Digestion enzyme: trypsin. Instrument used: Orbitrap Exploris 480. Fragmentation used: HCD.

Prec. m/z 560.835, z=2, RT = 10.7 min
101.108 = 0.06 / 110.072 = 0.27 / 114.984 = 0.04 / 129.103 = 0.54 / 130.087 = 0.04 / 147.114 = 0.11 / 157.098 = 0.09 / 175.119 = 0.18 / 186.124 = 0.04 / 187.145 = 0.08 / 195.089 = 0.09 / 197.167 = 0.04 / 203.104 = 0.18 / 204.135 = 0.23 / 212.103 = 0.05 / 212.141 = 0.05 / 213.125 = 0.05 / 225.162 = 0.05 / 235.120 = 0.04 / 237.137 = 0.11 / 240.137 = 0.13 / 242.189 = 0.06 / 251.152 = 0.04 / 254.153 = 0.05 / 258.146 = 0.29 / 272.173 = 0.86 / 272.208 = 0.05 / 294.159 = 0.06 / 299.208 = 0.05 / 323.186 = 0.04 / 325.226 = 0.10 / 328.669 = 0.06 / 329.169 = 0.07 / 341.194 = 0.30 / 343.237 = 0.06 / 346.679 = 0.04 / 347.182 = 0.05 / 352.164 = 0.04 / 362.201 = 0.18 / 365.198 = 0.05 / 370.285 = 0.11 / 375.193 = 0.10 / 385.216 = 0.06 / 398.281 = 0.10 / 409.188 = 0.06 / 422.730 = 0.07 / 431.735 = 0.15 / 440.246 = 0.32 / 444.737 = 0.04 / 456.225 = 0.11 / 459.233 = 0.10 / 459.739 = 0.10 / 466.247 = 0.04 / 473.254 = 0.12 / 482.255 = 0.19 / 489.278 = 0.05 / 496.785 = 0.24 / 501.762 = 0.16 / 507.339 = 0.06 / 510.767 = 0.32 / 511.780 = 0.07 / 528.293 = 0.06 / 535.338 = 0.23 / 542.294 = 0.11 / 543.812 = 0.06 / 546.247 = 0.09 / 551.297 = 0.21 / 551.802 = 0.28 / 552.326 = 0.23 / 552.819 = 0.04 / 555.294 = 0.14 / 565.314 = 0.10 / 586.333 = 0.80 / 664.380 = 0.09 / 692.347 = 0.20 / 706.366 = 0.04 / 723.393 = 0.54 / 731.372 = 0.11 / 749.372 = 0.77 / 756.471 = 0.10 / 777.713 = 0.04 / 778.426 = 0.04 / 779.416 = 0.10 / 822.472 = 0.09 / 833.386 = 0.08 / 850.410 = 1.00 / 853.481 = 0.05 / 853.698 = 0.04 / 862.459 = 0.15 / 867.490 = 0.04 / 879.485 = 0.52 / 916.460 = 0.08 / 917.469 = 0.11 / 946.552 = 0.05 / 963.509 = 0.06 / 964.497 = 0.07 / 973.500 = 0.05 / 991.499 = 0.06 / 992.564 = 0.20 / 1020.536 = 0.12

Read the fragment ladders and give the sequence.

The precursor appears at m/z 560.835 with charge 2+; its neutral mass is 1119.655 Da.

y series (read from the C-terminus; start 19.018, water plus a proton):
y1 175.119: +156.101 = R
y? 489.278: +314.159 = possibly K + W
y? 586.333: +97.055 = P
y? 723.393: +137.060 = H
y? 822.472: +99.079 = V
y? 879.485: +57.013 = G
y? 992.564: +113.079 = L/I
MH+ - last y ion: 128.10 = K

b-ion ladder, read starting at the N-terminus, from a single proton (1.007):
b2 242.189: +241.182 = possibly K + L/I
b3 299.208: +57.019 = G
b4 398.281: +99.073 = V
b5 535.338: +137.057 = H
b? 946.552: +411.214 = an open gap
Difference between MH+ less water and the last b ion: 156.10 = R

From these steps alone: KLGVHP<314.159>R. Each L may be isoleucine.

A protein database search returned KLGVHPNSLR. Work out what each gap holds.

Gap 314.159 -> NSL (314.159)
Its calculated mass is 1119.651 Da, and the precursor gives 1119.655.

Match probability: 0.99
Ions assigned: 175.119 y1, 489.278 y4, 586.333 y5, 723.393 y6, 362.201 y6^2, 822.472 y7, 879.485 y8, 440.246 y8^2, 992.564 y9, 496.785 y9^2, 242.189 b2, 299.208 b3, 398.281 b4, 535.338 b5, 946.552 b9, 706.366 y6-NH3, 862.459 y8-NH3, 431.735 y8-NH3^2, 225.162 b2-NH3, 101.108 a1, 370.285 a4, 507.339 a5, 552.326 prec-NH3^2, 294.159 internal-GVH, 110.072 imm H